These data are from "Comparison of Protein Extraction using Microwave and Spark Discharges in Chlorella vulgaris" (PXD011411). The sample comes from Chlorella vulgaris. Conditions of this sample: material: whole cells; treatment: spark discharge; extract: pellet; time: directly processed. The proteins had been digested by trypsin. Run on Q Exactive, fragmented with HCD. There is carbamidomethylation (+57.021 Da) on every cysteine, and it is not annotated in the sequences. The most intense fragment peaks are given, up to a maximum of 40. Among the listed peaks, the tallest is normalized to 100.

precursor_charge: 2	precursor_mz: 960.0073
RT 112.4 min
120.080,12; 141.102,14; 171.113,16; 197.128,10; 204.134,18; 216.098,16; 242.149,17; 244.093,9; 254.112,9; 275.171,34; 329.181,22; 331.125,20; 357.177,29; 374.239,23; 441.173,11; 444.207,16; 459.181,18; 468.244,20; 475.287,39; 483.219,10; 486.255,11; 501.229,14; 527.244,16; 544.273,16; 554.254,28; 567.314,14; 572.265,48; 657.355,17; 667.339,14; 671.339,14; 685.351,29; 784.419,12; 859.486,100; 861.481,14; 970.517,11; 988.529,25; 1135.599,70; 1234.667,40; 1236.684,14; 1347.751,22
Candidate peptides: no peptide assigned